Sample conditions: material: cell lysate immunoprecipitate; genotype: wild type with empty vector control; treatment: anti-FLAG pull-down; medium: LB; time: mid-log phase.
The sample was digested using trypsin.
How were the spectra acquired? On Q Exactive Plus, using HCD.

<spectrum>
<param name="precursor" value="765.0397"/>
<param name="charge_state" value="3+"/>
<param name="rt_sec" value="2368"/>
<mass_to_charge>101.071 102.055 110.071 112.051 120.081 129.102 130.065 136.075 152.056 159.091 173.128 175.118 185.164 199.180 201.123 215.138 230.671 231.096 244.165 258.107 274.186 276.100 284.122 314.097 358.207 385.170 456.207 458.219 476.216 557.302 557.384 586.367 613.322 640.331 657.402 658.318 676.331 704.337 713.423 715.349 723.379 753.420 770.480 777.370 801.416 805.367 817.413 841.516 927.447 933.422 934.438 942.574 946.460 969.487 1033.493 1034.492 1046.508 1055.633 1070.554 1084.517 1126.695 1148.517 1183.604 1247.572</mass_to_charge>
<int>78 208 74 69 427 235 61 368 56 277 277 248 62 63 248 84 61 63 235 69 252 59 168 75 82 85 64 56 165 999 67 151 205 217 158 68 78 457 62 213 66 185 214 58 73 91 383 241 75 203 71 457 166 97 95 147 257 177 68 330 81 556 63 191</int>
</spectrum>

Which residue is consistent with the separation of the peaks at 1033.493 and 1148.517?
A residue mass of 115.027, that of aspartate (D), matches the observed gap of 115.024.

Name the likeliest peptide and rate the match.
TVM(ox)GASLEQLVDSEIM(ox)PGEVR
Confidence: 0.99

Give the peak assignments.
| m/z | ion |
|---|---|
| 101.071 | Q immonium |
| 102.055 | E immonium |
| 173.128 | a2+ |
| 175.118 | y1+ |
| 201.123 | b2+ |
| 258.107 | internal EQ |
| 274.186 | y2+ |
| 276.100 | internal M(ox)GA |
| 284.122 | internal PGE |
| 458.219 | internal SLEQ |
| 476.216 | b5+ |
| 557.302 | y5+ |
| 658.318 | b7-H2O+ |
| 676.331 | b7+ |
| 704.337 | y6+ |
| 753.420 | y7-CH4SO+ |
| 805.367 | b8+ |
| 817.413 | y7+ |
| 933.422 | b9+ |
| 946.460 | y8+ |
| 1033.493 | y9+ |
| 1046.508 | b10+ |
| 1084.517 | y10-CH4SO+ |
| 1148.517 | y10+ |
| 1247.572 | y11+ |